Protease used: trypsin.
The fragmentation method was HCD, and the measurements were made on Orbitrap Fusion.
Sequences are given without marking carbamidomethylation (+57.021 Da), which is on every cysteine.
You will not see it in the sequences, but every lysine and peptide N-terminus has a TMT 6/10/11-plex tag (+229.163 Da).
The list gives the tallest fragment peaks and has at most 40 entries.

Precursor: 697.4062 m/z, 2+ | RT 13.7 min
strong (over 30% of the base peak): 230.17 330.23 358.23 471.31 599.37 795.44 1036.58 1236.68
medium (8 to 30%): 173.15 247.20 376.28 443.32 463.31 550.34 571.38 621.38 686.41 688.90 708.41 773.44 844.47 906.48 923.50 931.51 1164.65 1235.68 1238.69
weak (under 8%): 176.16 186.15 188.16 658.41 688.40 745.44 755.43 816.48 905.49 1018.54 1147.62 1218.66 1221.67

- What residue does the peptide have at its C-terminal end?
  The residue is lysine (K).

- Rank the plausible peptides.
  * QIQSSASSK (confident)

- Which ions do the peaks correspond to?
  230.17: intact tag; 330.23: a1; 358.23: b1; 376.28: y1; 443.32: a2; 463.31: y2; 471.31: b2; 550.34: y3; 571.38: a3; 599.37: b3; 621.38: y4; 658.41: a4; 686.41: b4; 688.40: parent-H2O(2+); 688.90: parent-NH3(2+); 708.41: y5; 745.44: a5; 755.43: b5-H2O; 773.44: b5; 795.44: y6; 816.48: a6; 844.47: b6; 905.49: y7-H2O; 906.48: y7-NH3; 923.50: y7; 931.51: b7; 1018.54: b8; 1036.58: y8

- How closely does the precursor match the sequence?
  Expected m/z 697.4062; deviation 0.0 ppm.

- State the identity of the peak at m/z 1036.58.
  mz=1036.58; ion=y8; description=the last 8 residues (IQSSASSK), charge 1+

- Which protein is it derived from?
  Microtubule-actin cross-linking factor 1 (Macf1, D3ZHV2), residues 1070 to 1078.

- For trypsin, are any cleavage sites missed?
  None were missed.